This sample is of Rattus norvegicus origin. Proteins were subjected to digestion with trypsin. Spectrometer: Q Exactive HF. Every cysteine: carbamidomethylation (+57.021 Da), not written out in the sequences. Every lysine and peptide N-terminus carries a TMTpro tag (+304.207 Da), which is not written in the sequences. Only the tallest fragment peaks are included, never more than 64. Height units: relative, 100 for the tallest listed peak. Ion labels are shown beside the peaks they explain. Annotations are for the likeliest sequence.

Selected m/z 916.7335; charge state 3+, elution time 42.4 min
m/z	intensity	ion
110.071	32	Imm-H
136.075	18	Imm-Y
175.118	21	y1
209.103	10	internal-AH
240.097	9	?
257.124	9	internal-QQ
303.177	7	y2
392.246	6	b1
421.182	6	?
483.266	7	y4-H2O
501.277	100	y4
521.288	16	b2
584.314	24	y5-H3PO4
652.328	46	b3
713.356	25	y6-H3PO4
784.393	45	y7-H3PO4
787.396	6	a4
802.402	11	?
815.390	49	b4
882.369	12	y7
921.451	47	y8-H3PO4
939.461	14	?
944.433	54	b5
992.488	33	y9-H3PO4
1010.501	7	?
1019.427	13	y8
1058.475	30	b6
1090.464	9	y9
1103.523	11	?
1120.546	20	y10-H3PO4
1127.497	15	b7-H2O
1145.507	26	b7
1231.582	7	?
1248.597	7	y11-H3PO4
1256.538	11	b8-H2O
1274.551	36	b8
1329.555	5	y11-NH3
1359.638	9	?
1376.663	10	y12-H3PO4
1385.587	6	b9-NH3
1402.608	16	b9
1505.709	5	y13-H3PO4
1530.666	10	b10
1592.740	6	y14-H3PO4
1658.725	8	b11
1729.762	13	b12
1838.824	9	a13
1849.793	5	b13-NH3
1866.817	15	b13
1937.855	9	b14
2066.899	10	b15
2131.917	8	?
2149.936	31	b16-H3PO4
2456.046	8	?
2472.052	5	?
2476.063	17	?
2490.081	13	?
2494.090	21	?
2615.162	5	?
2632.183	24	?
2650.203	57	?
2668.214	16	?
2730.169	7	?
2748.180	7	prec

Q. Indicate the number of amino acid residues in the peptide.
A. Length: 20 residues.

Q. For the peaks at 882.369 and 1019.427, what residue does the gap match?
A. Observed difference: 137.058. Matching residue: histidine (H). Residue mass: 137.059.

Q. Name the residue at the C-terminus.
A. Arginine (R)

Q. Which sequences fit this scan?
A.
* SEMYENSEQQQAHAET[+79.9663]PTQR | very strong

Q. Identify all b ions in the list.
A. b1, b2, b3, b4, b5, b6, b7, b8, b9, b10, b11, b12, b13, b14 and b15.